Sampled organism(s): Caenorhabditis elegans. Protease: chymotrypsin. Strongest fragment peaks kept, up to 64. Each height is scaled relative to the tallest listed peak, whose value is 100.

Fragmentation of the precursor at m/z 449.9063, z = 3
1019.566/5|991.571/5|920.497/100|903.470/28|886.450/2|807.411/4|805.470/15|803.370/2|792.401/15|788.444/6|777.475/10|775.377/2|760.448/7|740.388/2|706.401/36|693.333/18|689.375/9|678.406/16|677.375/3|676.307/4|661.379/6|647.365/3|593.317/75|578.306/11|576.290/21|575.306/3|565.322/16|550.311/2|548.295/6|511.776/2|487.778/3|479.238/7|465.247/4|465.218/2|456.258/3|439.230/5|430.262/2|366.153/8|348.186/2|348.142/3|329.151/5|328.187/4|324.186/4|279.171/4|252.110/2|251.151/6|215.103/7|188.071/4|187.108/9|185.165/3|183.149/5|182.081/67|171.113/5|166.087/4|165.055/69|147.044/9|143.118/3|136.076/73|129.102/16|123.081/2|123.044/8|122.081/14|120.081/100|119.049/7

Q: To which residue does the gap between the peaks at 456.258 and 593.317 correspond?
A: The gap equals 137.059 and corresponds to histidine (H), which has a residue mass of 137.059.

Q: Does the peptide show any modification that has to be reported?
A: No reportable modification.

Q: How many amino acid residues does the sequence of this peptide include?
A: The peptide is 11 residues long.

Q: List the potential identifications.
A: KVNNHLVDVFY (almost certain, 99%)

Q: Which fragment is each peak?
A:
920.497	b_8
120.081	Imm-F
593.317	b_5
136.076	Imm-Y
182.081	y_1
706.401	b_6
903.470	b_8-NH3
576.290	b_5-NH3
565.322	a_5
678.406	a_6
805.470	b_7
777.475	a_7
689.375	b_6-NH3
187.108	internal-VD-CO
366.153	internal-NNH
479.238	internal-NNHL
215.103	internal-VD
251.151	internal-HL
788.444	b_7-NH3
991.571	a_9
439.230	b_4-NH3
1019.566	b_9
329.151	y_2
465.247	internal-HLVD
328.187	internal-LVD
456.258	b_4
575.306	b_5-H2O
252.110	internal-NH
465.218	internal-VNNH

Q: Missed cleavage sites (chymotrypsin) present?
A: The sequence shows 2: after L6 and F10.

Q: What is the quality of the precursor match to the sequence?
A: -0.9 ppm, based on a calculated m/z of 449.9067.